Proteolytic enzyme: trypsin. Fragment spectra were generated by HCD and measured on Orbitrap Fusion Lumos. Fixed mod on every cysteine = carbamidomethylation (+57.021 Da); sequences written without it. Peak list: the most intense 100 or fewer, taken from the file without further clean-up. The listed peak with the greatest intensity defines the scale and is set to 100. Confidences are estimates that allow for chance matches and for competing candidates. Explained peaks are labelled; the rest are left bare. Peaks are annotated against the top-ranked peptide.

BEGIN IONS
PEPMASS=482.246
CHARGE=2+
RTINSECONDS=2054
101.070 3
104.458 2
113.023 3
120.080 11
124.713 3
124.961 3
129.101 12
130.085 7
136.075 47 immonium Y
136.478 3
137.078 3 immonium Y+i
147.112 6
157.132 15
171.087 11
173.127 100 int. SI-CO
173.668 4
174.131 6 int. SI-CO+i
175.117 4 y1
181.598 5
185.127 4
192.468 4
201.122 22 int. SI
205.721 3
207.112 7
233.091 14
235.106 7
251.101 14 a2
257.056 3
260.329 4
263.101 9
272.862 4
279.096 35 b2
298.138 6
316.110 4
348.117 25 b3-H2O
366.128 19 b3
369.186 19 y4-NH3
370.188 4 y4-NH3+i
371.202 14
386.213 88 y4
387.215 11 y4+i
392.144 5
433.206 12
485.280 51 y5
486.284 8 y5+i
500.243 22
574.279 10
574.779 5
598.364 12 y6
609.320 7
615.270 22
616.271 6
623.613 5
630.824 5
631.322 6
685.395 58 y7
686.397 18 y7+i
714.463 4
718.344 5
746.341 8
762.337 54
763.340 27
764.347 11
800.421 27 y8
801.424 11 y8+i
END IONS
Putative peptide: YDSIVPGGR [almost certain, 99%]
Mods: none
Calculated mass: 962.4821 Da
Bonds covered: 6 of 8
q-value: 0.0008
Precursor neutral mass: 962.477 Da